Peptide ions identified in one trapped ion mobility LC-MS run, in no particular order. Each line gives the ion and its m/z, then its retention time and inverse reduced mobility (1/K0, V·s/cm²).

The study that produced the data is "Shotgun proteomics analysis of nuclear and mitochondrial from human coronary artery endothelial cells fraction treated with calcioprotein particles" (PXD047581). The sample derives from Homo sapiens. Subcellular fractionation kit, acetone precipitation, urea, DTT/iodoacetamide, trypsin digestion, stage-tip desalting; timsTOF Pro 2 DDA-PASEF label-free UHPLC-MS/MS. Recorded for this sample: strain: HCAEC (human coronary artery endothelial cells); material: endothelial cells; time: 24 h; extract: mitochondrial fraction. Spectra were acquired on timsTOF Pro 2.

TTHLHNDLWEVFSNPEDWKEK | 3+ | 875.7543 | 38.0 min | 1.008
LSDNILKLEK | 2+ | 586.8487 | 23.7 min | 0.928
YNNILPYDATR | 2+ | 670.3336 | 25.2 min | 0.949
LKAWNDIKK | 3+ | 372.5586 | 9.5 min | 0.725
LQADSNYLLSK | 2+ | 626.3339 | 21.4 min | 0.937
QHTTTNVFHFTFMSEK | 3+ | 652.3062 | 29.7 min | 0.854
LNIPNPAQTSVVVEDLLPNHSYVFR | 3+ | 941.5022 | 50.5 min | 1.101
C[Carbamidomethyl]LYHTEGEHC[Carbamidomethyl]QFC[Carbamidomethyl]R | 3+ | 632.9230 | 10.8 min | 0.866
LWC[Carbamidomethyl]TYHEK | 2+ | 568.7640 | 10.5 min | 0.895
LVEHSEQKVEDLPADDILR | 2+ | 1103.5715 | 25.6 min | 1.221
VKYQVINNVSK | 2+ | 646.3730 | 12.0 min | 0.963
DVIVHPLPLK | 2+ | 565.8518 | 26.9 min | 0.897
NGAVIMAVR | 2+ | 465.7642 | 17.3 min | 0.790
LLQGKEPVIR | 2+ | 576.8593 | 13.7 min | 0.933
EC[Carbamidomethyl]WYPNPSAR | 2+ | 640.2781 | 20.1 min | 0.912
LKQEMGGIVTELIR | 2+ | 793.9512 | 35.5 min | 1.051
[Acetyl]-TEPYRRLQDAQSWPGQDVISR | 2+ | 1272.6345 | 46.4 min | 1.319
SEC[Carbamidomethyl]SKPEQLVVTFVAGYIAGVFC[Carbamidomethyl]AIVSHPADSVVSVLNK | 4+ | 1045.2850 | 54.6 min | 1.027
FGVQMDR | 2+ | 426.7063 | 15.0 min | 0.760
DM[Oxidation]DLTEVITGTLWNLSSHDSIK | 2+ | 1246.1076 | 52.1 min | 1.476
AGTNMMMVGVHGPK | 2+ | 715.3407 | 18.2 min | 1.036
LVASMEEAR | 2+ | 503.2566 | 12.5 min | 0.829
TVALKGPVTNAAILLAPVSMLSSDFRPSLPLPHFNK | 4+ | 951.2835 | 52.0 min | 1.133